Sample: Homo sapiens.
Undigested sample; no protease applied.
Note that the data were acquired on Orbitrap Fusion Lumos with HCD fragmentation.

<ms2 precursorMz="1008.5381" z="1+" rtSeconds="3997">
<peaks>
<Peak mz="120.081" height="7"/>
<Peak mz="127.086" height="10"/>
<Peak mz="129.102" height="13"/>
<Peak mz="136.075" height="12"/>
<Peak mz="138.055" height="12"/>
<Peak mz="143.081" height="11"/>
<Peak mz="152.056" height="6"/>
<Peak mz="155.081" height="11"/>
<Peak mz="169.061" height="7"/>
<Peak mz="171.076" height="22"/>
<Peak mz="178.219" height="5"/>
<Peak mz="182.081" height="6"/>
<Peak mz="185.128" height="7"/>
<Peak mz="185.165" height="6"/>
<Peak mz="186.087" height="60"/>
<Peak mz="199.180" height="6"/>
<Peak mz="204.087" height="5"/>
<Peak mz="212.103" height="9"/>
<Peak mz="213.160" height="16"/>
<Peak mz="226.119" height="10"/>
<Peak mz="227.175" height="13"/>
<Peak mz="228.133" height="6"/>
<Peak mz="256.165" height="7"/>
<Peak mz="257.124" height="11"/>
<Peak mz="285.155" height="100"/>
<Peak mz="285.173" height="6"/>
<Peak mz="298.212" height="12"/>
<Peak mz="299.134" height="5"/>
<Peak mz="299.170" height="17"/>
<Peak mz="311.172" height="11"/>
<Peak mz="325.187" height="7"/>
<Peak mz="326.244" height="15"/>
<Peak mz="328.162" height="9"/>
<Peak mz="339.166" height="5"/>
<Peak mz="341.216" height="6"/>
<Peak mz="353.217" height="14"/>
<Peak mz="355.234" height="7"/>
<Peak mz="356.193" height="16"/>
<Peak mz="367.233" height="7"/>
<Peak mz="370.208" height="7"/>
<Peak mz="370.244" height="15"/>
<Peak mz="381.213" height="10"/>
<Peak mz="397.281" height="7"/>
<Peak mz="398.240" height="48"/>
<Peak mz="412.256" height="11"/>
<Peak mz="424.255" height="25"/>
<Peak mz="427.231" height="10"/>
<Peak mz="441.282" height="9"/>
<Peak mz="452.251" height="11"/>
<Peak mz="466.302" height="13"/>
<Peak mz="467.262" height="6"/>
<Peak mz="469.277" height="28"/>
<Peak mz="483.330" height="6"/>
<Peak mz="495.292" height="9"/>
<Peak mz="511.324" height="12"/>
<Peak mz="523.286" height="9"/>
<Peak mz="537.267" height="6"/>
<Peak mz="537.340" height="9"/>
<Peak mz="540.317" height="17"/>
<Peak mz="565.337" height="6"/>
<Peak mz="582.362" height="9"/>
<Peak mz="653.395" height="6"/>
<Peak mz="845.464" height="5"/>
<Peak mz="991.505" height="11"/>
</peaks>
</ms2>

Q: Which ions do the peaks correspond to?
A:
ion	m/z
y1 +Y	182.081
b2 +GQ	186.087
b3 +V	285.155
b4 +L	398.240
b5 +I	511.324
b6 +A	582.362
b7 +A	653.395
b6-NH3	565.337
a4	370.244
a5	483.330
p-NH3	991.505
internal IAA	256.165
internal LIA	298.212
internal VLI	326.244
internal QVL	341.216
internal VLIA	397.281
immonium Y	136.075

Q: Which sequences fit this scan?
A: GQVLIAASSY
Confidence: confident, 99%